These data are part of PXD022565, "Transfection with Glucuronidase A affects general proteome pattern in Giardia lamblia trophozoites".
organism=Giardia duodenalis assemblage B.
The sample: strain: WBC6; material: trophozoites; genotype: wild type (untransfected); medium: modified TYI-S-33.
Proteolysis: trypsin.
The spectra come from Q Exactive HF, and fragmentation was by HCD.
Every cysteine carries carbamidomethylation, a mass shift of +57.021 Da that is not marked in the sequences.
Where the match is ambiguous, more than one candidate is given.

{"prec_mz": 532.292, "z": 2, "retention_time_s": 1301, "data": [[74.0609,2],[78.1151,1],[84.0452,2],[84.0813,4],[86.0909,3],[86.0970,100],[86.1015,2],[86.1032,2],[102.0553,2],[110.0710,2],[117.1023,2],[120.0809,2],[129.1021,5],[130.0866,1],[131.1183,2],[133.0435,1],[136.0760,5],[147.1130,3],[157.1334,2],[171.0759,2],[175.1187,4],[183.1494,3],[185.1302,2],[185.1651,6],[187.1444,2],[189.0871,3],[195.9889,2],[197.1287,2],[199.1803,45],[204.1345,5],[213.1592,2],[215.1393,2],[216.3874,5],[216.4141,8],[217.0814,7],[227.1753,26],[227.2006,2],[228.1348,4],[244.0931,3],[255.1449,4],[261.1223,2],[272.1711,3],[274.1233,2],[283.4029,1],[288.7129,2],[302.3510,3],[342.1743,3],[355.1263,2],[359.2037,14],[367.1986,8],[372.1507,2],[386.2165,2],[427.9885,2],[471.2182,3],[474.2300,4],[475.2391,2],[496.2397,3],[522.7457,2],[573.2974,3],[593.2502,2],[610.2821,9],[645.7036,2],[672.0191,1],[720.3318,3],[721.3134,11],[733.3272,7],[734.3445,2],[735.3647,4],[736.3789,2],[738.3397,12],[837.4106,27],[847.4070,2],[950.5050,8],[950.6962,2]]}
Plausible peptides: {"ILVQNEYGK": 0.99}
Mods: none
Calculated monoisotopic mass: 1062.5710 Da
Bond coverage: 8 of 8
Neutral mass: 1062.569 Da
Peak annotations: 147.11 = y1 +K | 204.13 = y2 +G | 367.20 = y3 +Y | 496.24 = y4 +E | 610.28 = y5 +N | 738.34 = y6 +Q | 837.41 = y7 +V | 950.51 = y8 +L | 227.18 = b2 +IL | 129.10 = y1-H2O | 130.09 = y1-NH3 | 593.25 = y5-NH3 | 720.33 = y6-H2O | 721.31 = y6-NH3 | 199.18 = a2 | 185.17 = LV-CO internal | 213.16 = LV internal | 228.13 = VQ internal | 244.09 = NE internal | 372.15 = QNE internal | 471.22 = VQNE internal | 84.05 = imm. E-H2O | 84.08 = imm. K-NH3 | 86.10 = imm. L/I | 102.06 = imm. E | 136.08 = imm. Y
Likely interfering peptide: TDLCVDPSR (2+), giving 175.12 = y1 | 217.08 = b2 | 359.20 = y3 | 474.23 = y4 | 573.30 = y5 | 733.33 = y6